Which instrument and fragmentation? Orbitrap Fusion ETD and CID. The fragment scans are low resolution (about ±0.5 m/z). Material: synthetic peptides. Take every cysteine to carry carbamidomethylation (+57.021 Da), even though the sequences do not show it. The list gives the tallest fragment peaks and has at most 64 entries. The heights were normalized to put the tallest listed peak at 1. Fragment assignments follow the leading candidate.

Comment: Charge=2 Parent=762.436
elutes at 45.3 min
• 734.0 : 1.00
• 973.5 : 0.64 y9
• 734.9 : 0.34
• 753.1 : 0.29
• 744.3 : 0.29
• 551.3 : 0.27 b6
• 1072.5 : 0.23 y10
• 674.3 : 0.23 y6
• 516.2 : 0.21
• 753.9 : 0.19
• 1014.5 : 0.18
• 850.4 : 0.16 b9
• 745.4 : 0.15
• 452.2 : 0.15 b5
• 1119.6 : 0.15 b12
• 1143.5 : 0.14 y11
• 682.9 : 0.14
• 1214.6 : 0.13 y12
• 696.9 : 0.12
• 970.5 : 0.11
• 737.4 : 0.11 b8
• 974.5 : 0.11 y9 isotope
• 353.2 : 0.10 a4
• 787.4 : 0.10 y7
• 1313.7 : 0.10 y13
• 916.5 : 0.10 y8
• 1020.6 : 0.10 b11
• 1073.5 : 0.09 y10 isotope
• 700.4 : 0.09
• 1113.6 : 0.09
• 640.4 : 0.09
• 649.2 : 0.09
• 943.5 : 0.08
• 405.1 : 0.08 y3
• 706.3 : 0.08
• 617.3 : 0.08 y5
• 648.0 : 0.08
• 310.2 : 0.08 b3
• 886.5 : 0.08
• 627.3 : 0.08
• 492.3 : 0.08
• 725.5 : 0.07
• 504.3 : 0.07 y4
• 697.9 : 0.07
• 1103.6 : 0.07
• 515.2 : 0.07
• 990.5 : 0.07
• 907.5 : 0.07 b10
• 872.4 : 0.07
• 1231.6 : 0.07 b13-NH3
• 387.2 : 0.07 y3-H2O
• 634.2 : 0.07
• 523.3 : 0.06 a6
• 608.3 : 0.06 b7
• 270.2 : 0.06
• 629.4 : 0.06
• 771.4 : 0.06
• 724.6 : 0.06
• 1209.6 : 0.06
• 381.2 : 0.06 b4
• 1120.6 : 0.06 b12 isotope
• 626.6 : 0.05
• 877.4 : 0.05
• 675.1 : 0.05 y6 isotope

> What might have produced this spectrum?
PLVAAVGEIGLVEEK
Confidence: 99%
Also possible: none close

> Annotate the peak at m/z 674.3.
The signal at m/z 674.3 is annotated y6: the last 6 residues (GLVEEK), charge 1+.

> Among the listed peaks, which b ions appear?
b3, b4, b5, b6, b7, b8, b9, b10, b11 and b12.

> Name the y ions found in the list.
y3, y4, y5, y6, y7, y8, y9, y10, y11, y12 and y13.